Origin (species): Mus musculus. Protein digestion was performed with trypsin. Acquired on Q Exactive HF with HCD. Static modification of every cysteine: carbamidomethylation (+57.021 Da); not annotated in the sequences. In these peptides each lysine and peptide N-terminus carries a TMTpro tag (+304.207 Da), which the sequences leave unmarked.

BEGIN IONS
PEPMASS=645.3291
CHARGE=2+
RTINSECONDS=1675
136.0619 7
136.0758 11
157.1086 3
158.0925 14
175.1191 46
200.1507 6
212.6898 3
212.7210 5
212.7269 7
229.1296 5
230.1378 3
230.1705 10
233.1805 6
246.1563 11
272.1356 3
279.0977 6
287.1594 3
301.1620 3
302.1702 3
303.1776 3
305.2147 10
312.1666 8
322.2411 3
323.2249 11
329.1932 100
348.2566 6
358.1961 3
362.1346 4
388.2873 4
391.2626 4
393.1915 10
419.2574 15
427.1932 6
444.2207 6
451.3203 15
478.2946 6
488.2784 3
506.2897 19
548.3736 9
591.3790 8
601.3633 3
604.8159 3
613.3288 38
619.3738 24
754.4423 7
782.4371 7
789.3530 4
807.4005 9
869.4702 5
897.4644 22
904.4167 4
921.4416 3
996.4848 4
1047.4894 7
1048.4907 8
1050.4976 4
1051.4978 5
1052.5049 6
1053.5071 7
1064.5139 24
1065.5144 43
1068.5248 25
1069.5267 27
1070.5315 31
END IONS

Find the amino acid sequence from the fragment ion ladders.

Neutral precursor mass: 1288.644 Da, from m/z 645.3291 at charge 2+.

Take water plus a proton (19.018) as the start and read the y series from the C-terminus:
y1 175.1191: +156.1013 = R
y2 246.1563: +71.0372 = A
y3 393.1915: +147.0352 = M(+15.99)
From the final y ion to the full peptide (MH+): 896.46 = an unread stretch

b ladder from the N-terminus, baseline proton = 1.007:
b1 419.2574: +418.2501 = N with the terminal +304.21
b2 506.2897: +87.0323 = S
b3 619.3738: +113.0841 = L/I
b4 782.4371: +163.0633 = Y
b5 897.4644: +115.0273 = D
Last b ion to whole peptide (MH+, less water): 374.18 = an unread stretch

The peptide that matches is NSLYDM(ox)AR, with a calculated mass of 1288.641 Da. The masses do not tell L from I, so that choice is not read from the ladders.

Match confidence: very high, 99%
Peaks accounted for:
Imm-Y	136.0758
y1-H2O	157.1086
y1-NH3	158.0925
y1	175.1191
y2-NH3	229.1296
y2	246.1563
cleaved tag	305.2147
y3-CH4SO	329.1932
a1	391.2626
y3	393.1915
b1	419.2574
y7-H2O²⁺	427.1932
y4-CH4SO	444.2207
a2	478.2946
b2-H2O	488.2784
b2	506.2897
a3	591.3790
b3-H2O	601.3633
prec-CH4SO²⁺	613.3288
b3	619.3738
a4	754.4423
b4	782.4371
y7-CH4SO	807.4005
a5	869.4702
b5	897.4644